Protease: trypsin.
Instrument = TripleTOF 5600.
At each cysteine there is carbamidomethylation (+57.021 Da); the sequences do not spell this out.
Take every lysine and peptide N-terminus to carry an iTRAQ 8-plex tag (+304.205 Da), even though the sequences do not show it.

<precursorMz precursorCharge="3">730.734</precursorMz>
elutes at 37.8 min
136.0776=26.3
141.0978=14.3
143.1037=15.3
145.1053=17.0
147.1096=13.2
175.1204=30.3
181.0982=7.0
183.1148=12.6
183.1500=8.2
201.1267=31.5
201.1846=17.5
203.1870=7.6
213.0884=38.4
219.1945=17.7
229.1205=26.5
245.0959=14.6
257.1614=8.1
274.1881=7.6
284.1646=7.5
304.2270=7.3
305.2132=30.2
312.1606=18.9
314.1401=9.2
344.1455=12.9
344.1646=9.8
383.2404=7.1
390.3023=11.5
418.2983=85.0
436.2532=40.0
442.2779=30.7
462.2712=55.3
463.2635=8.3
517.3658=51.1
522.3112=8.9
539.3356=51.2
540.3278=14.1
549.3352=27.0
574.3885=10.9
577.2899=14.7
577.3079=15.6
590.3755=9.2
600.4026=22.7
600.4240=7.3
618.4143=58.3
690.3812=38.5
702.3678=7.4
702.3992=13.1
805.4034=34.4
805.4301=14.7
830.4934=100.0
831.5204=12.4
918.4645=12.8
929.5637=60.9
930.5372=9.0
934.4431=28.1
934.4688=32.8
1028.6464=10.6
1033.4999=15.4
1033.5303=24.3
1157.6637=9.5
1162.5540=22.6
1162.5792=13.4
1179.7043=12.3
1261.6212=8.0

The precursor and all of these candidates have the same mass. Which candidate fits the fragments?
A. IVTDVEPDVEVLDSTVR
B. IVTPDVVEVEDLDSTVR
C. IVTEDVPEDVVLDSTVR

Pick B, IVTPDVVEVEDLDSTVR. Compare the matched b and y ions: 8 for A, 17 for B and 8 for C.

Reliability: 0.99
Peak identities: 175.12 y1, 274.19 y2, 462.27 y4, 577.29 y5, 690.38 y6, 805.40 y7, 934.44 y8, 1033.53 y9, 1162.55 y10, 1261.62 y11, 418.30 b1, 517.37 b2, 618.41 b3, 830.49 b5, 929.56 b6, 1028.65 b7, 1157.66 b8, 257.16 y2-NH3, 600.40 b3-H2O, 390.30 a1, 213.09 int(PD), 229.12 int(VE), 344.15 int(VED), 305.21 intact tag